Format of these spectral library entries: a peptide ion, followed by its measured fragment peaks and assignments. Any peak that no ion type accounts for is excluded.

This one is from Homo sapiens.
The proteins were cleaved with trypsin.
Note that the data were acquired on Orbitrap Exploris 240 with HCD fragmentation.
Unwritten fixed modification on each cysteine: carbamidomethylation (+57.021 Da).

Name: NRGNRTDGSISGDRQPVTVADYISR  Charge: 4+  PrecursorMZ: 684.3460
101.071 6 Q immonium
136.076 22 Y immonium
158.092 6 y1-NH3
175.119 21 y1
245.124 8 y2-NH3
254.125 6 b2-NH3
299.662 7 b5 2+
407.698 100 b7 2+
496.241 24 b14 3+
538.297 57 y4
538.927 12 b15 3+
653.323 10 y5
665.808 29 b13 2+
679.843 27 parent-H2O 4+
680.092 71 parent-NH3 4+
680.340 58 parent-NH3 4+ M+1
702.882 23 y12 2+
724.361 22 y6
733.027 76 b21 3+
735.345 7 b14-NH3 2+
787.381 17 b22 3+
799.374 24 b15-NH3 2+
822.081 6 y23 3+
822.409 13 y23 3+ M+1
823.427 14 y7
832.421 13 y15 2+
924.478 23 y8
960.990 48 y18 2+
1120.602 16 y10
1248.656 6 y11
Probability correct: 99%

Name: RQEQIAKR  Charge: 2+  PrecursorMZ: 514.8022
101.071 4 Q immonium
112.087 13 R-NH3 immonium
157.108 15 y1-H2O
158.092 11 y1-NH3
175.119 100 y1
200.139 6 int(AK)
286.187 5 y2-NH3
303.216 3 y2
357.224 4 y3-NH3
386.213 4 a3
414.209 8 b3
427.749 3 b7 2+
436.755 3 y7 2+
505.795 8 parent-H2O 2+
506.289 83 parent-NH3 2+
525.242 4 b4-NH3
542.270 9 b4
615.391 11 y5
627.357 7 a5
638.323 3 b5-NH3
655.351 6 b5
698.398 4 a6
726.385 16 b6
744.439 13 y6
837.459 10 b7-NH3
854.483 50 b7
872.498 16 y7
Probability correct: 99%

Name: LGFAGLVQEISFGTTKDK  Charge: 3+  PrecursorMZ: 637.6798
101.071 5 Q immonium
102.055 5 E immonium
120.081 100 F immonium
129.102 25 y1-H2O
143.118 12 a2
171.112 15 b2
177.102 7 int(GF-CO)
201.123 19 int(IS)
205.097 5 int(GF)
215.138 16 int(EI-CO)
228.134 11 int(VQ)
242.149 14 int(AGL)
243.133 16 int(EI)
258.108 8 int(QE)
276.133 8 int(GFA)
318.181 14 b3
341.217 4 int(LVQ)
357.176 5 int(VQE)
361.222 8 a4
389.219 6 b4
418.244 7 a5
446.239 8 b5
491.280 5 y4
559.325 4 b6
618.312 6 y11-H2O 2+
618.808 7 y11-NH3 2+
627.326 5 y11 2+
649.349 15 y6
676.853 6 y12 2+
761.907 10 y14 2+
762.409 14 y14 2+ M+1
796.417 12 y7
797.425 17 y15 2+
883.448 32 y8
899.469 8 y17 2+
979.507 6 y9-NH3
996.536 15 y9
1125.573 14 y10
1236.613 8 y11-NH3
1253.629 15 y11
Probability correct: 99%

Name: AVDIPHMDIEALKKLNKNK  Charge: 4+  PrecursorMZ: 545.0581
110.071 12 H immonium
129.102 35 y1-H2O
130.086 3 y1-NH3
143.118 100 a2
147.113 5 y1
171.113 25 b2
183.148 6 int(IP-CO)
201.123 43 int(DI-CO)
207.124 7 int(PH-CO)
211.143 4 int(IP)
229.119 5 int(DI)
235.119 35 int(PH)
243.144 3 y2-H2O
244.129 3 y2-NH3
261.155 10 y2
269.106 3 int(HM)
286.139 7 b3
366.158 3 int(PHM)
481.185 6 int(PHMD)
503.293 5 y4
528.846 4 y9 2+
561.318 18 y14 3+
593.670 42 y15 3+
616.377 10 y5
649.913 4 y11 2+
707.423 4 y12 2+
707.927 5 y12 2+ M+1
723.307 3 int(PHMDIE)
744.472 10 y6
763.933 4 y13-H2O 2+
764.440 6 y13-H2O 2+ M+1
764.935 7 y13-H2O 2+ M+2
772.946 21 y13 2+
832.966 5 y14-NH3 2+
841.470 9 y14 2+
889.999 15 y15 2+
Probability correct: 99%

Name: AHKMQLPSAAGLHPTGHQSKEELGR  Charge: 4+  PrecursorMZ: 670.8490
101.071 12 Q immonium
104.053 11 M immonium
110.072 52 H immonium
175.119 15 y1
181.108 18 a2
185.091 7 int(PS)
209.103 100 b2
235.120 10 int(HP)
260.106 33 int(MQ)
266.161 9 int(HK)
337.198 14 b3
345.225 17 y3
373.189 11 int(MQL)
468.239 12 b4
474.265 10 y4
492.584 8 y13 3+
570.791 7 y10 2+
603.310 22 y5
621.315 9 y11 2+
658.001 18 y19 3+
661.334 12 y12-NH3 2+
709.389 12 b6
729.863 11 y13-NH3 2+
738.365 18 y13 2+
818.437 26 y7
823.419 19 y15 2+
824.765 17 y23 3+
858.948 13 y16 2+
859.442 19 b17-NH3 2+
867.936 9 b17 2+
894.452 8 y17 2+
929.467 9 y8-NH3
937.982 14 y18 2+
946.498 11 y8
977.996 9 y19-NH3 2+
986.505 60 y19 2+
1043.039 10 y20 2+
1338.675 25 y12
Probability correct: 99%